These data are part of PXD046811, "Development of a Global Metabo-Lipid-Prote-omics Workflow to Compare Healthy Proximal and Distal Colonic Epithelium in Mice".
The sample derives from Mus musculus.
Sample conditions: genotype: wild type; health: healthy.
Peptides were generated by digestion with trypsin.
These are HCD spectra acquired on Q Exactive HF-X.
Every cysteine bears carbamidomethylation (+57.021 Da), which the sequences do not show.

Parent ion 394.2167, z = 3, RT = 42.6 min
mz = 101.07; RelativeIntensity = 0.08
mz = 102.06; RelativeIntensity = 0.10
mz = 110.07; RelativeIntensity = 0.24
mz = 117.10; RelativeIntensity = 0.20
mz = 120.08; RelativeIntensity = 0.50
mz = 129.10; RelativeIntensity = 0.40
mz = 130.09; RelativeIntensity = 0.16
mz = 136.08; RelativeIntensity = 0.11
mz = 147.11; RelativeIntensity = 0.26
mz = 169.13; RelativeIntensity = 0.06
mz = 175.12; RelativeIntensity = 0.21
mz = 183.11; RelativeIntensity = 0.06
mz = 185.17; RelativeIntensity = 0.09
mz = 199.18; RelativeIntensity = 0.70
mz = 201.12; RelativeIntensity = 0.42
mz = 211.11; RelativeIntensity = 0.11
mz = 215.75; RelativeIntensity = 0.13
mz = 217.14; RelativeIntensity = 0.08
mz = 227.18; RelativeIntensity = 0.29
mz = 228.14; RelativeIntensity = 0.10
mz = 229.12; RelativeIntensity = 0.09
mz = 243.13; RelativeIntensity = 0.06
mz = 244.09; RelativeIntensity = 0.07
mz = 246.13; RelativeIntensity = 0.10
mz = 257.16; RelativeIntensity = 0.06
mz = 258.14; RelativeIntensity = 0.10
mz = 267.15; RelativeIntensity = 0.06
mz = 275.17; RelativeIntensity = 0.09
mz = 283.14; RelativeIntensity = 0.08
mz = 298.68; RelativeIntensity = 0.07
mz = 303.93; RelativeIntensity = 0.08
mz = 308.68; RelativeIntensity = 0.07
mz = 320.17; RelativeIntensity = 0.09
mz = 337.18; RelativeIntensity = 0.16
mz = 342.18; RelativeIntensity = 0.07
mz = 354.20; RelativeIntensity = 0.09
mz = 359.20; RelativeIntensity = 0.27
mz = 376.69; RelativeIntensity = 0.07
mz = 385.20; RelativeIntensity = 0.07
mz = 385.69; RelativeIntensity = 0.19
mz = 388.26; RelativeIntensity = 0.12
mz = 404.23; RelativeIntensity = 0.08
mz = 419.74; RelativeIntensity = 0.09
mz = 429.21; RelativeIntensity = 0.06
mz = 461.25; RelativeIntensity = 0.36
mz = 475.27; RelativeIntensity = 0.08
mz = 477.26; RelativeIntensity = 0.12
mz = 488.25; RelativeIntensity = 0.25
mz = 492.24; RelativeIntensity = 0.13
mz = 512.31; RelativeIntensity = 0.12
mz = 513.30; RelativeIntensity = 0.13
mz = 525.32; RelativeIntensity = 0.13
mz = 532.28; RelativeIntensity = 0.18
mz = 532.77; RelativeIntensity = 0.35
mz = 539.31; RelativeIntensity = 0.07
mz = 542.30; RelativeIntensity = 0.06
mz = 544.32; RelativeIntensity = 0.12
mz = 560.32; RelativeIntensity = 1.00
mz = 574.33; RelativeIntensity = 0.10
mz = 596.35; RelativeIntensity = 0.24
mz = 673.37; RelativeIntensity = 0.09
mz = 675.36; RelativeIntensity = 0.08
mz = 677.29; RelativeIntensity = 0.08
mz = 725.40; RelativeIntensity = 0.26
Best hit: VQDLEAHLQK 99%
Modified residues: none | Elemental formula: C51H85N15O17 | Precursor mass error: +2.9 ppm | Explained intensity: 32% | Bond coverage: 8 of 9 | Organism: Mus musculus | Order not shown by the fragments: V1-Q2
Fragment matches:
y1-18: 129.10
y9-17^2+: 532.77
y6: 725.40
y1: 147.11
y5: 596.35
Imm-H: 110.07
y9-18^2+: 532.28
y1-17: 130.09
y4: 525.32
y3: 388.26
y8^2+: 477.26
b2-17: 211.11
Imm-E: 102.06
y2-17: 258.14
b2: 228.14
y7^2+: 419.74
y6-18^2+: 354.20
y2: 275.17
Imm-Q: 101.07
y5^2+: 298.68
y2-18: 257.16